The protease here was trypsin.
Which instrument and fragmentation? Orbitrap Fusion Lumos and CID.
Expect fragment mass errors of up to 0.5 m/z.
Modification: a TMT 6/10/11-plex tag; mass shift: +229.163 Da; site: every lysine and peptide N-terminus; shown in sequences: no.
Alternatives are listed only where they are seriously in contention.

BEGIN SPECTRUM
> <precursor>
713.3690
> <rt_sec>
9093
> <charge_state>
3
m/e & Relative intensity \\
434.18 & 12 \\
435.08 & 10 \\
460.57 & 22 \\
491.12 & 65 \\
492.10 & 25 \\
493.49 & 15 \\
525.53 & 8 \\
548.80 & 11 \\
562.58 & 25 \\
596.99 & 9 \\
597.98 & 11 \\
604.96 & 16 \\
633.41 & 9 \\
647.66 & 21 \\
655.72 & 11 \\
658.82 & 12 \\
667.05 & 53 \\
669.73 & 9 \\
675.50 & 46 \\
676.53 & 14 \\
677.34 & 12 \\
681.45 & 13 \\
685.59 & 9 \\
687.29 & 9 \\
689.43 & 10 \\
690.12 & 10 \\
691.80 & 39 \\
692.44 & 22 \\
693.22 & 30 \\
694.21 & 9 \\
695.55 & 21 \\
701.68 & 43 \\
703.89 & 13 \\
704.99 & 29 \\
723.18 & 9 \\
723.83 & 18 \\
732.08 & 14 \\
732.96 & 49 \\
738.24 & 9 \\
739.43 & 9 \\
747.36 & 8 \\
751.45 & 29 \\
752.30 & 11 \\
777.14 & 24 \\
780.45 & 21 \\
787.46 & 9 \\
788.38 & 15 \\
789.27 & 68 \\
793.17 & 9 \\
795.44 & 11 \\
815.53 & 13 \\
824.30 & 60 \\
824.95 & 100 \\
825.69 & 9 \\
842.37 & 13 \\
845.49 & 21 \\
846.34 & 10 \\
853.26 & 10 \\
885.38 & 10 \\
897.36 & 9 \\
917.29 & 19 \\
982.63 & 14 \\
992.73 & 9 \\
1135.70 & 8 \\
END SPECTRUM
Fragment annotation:
m/z 789.27: b_13²⁺
m/z 491.12: y_5
m/z 824.30: b_14²⁺
m/z 667.05: b_11-H2O²⁺
m/z 675.50: y_7
m/z 751.45: b_4
m/z 492.10: y_5 iso1
m/z 845.49: y_9
m/z 647.66: b_10²⁺
m/z 917.29: b_17²⁺
m/z 788.38: y_8
m/z 676.53: y_7 iso1
m/z 982.63: b_18²⁺
m/z 434.18: y_4
m/z 752.30: b_4 iso1
m/z 853.26: b_15²⁺
m/z 846.34: y_9 iso1
m/z 596.99: b_9²⁺
m/z 1135.70: b_8
Best match: VFM[+15.9949]QPASEGTGIIAGGAMR - 90%
Formula: C89[13C]4H153N24[15N]O28S2 | Monoisotopic mass: 2137.0863 Da | Bonds covered: 11 of 18 | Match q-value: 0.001 | Neutral mass: 2137.085 Da